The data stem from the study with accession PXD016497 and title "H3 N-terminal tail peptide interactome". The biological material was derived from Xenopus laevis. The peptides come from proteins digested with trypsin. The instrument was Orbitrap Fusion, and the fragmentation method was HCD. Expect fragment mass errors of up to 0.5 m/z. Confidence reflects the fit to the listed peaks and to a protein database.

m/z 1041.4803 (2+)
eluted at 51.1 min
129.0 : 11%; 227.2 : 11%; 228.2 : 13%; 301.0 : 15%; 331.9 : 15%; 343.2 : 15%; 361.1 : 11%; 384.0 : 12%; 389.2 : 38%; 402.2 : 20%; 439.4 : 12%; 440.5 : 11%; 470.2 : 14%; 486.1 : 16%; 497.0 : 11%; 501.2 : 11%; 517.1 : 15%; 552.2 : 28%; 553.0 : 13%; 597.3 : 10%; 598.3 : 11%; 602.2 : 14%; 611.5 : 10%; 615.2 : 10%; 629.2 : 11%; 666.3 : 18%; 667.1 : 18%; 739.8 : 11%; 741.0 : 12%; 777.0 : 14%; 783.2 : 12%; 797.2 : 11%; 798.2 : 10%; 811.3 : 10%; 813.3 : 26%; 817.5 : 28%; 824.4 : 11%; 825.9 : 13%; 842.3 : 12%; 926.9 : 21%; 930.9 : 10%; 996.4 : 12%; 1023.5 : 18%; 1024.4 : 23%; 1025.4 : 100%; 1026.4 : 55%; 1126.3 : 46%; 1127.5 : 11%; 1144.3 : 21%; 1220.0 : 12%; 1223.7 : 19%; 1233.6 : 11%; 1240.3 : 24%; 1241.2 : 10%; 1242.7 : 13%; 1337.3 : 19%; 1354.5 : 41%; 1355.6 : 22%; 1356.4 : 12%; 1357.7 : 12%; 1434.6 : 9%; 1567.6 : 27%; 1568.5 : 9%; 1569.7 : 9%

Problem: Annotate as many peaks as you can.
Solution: 129.0 (y(1)-H2O), 228.2 (b(3)), 331.9 (y(3)), 343.2 (b(4)), 389.2 (y(4)), 497.0 (b(6)-H2O), 552.2 (y(5)), 553.0 (y(5) iso1), 629.2 (b(8)), 666.3 (y(6)), 813.3 (y(7)), 824.4 (b(10)-H2O), 842.3 (b(10)), 1025.4 (y(9)), 1026.4 (y(9) iso1), 1126.3 (y(10)), 1127.5 (y(10) iso1), 1240.3 (y(11)), 1241.2 (y(11) iso1), 1354.5 (y(12)), 1355.6 (y(12) iso1), 1567.6 (y(15)), 1568.5 (y(15) iso1)

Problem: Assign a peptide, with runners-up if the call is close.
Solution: IGGDATGGVNNTPDFNYGGQK (confident)

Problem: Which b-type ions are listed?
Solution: b3, b4, b8 and b10.